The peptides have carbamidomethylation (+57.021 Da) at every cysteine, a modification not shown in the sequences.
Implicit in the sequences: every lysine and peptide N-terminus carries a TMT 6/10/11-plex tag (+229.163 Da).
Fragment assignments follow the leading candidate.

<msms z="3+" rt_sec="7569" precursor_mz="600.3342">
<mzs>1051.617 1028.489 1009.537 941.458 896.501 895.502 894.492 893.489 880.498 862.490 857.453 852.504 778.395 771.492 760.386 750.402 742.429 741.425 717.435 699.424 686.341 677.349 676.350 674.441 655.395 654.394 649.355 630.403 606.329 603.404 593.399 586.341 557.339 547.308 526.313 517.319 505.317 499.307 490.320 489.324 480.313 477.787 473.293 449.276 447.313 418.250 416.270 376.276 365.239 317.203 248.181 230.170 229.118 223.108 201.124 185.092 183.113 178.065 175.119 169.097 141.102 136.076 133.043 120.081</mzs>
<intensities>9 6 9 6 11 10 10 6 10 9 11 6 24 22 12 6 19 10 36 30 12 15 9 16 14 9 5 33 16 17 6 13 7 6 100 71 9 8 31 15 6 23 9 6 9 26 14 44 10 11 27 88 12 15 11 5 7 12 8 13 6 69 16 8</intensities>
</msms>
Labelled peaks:
133.043: imm C(cam)
136.076: imm Y
230.170: cleaved tag
317.203: b1
376.276: y1
416.270: b2
473.293: y2-NH3
489.324: a3
490.320: y2
499.307: b3-H2O
517.319: b3
603.404: y3
649.355: a4
674.441: y4
677.349: b4
750.402: a5
760.386: b5-H2O
771.492: y5
778.395: b5
941.458: b6
1028.489: b7
Match: SVTCTYSPALNK
Conf.: fairly high, 90%
Modifications: only the fixed ones; Monoisotopic mass: 1797.9701 Da; Explained intensity: 45%; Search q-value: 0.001; Source protein: Cellular tumor antigen p53 (TP53, P04637); Measured neutral mass: 1797.981 Da; Order taken from the database: none

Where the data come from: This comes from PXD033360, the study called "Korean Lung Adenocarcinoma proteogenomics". The sample comes from Homo sapiens. Sample conditions: material: lung tissue; clinical group: never-smoker lung adenocarcinoma without EGFR or ALK alteration; extract: tryptic peptides, high-pH reversed-phase fraction, global proteome; fraction: 8. For digestion, trypsin was used. Instrument: Q Exactive (fragmentation by HCD).